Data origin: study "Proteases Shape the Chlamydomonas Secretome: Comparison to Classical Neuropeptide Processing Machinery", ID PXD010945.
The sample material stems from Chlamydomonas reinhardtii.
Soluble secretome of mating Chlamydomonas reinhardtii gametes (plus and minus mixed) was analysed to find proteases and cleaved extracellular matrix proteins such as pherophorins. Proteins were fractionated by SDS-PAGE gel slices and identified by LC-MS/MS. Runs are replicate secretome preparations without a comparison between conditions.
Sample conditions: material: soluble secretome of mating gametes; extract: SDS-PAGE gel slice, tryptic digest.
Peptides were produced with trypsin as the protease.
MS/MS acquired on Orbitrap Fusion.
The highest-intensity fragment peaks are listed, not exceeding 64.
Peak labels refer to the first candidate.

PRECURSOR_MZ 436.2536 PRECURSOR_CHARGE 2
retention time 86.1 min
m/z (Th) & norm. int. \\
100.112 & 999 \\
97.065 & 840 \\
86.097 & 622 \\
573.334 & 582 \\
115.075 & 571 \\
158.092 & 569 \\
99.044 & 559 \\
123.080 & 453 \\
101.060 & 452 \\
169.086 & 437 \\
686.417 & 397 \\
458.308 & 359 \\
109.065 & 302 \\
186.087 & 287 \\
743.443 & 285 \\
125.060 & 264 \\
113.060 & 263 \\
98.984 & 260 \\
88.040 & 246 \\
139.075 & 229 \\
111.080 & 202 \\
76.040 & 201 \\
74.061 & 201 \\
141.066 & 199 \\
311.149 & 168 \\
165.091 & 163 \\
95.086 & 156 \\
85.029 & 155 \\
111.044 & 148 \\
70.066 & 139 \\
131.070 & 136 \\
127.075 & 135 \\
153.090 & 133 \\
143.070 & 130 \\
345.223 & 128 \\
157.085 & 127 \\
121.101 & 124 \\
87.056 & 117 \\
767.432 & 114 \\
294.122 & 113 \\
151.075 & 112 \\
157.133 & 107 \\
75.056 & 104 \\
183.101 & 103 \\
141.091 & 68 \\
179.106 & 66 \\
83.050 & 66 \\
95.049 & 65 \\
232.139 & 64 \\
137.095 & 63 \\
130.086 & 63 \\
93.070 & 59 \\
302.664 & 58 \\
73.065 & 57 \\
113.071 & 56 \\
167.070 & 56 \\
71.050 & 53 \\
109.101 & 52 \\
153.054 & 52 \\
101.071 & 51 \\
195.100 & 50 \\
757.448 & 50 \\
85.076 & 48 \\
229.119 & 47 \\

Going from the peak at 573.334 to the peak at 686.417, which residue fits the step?
Observed 113.083, residue mass 113.084, matched to leucine or isoleucine (L/I).

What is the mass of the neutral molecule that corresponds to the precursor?
With 1.00728 as the proton mass, (m/z − 1.00728) × 2 = 870.493 Da.

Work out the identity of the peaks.
- y2 +GR, 232.139
- y3 +L, 345.223
- y4 +L, 458.308
- y5 +D, 573.334
- y6 +L, 686.417
- y7 +A, 757.448
- b2 +NA, 186.087
- a1, 87.056
- a2, 158.092
- imm. L/I, 86.097
- imm. D, 88.040

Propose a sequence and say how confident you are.
NALDLLGR
Confidence in the match: secure, 99%

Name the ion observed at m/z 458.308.
You are looking at y4 at m/z 458.308, which corresponds to the last 4 residues (LLGR), charge 1+.

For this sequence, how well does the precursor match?
Expected m/z 436.2534; deviation +0.4 ppm.

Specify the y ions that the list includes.
y2, y3, y4, y5, y6 and y7.

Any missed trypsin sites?
The peptide contains none.